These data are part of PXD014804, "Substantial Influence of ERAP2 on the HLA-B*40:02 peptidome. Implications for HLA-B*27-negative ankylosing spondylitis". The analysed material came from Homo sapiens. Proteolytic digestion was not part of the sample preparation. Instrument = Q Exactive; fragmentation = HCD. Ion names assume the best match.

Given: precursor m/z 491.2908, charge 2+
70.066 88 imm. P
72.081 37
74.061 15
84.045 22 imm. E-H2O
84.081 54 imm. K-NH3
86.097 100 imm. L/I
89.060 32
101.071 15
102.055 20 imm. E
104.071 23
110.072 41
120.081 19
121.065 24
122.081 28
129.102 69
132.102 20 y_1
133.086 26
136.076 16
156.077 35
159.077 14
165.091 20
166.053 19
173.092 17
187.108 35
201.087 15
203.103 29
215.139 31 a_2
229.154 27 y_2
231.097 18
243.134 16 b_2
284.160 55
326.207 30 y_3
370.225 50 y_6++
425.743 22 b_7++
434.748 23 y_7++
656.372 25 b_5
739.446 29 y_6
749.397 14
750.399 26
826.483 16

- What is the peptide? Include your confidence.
  LEKREPPL
Certainty: 98%
Other candidates: none

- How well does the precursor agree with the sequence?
  Calculation gives m/z 491.2900, hence an error of +1.6 ppm.

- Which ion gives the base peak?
  The peak at m/z 86.097 comes from imm. L/I, that is, the immonium ion of leucine or isoleucine.